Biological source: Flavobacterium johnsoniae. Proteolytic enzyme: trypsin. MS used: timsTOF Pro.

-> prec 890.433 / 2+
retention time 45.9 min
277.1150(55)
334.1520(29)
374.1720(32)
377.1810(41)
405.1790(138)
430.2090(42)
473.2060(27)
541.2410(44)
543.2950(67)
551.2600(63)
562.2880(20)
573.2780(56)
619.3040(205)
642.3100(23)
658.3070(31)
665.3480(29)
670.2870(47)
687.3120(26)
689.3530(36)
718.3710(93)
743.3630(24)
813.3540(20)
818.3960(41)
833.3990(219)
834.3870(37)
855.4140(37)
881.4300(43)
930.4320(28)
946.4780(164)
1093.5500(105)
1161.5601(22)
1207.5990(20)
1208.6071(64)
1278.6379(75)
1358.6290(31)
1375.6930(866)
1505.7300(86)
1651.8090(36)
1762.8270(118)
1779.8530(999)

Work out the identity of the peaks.
562.2880 = y6; 619.3040 = y7 +G; 718.3710 = y8 +V; 833.3990 = y9 +D; 946.4780 = y10 +L; 1093.5500 = y11 +F; 1207.5990 = y12 +N; 1278.6379 = y13 +A; 1375.6930 = y14 +P; 1651.8090 = y16 +FE; 405.1790 = b4; 573.2780 = b6 +PA; 687.3120 = b7 +N; 834.3870 = b8 +F; 1161.5601 = b11 +LDV; 670.2870 = b7-17; 930.4320 = b9-17; 1358.6290 = b14-18; 377.1810 = a4; 881.4300 = p-18(2+); 1779.8530 = p; 374.1720 = internal FEP; 430.2090 = internal PANF; 543.2950 = internal PANFL

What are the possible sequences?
{"AGFEPANFLDVGGTADAK": "99%"}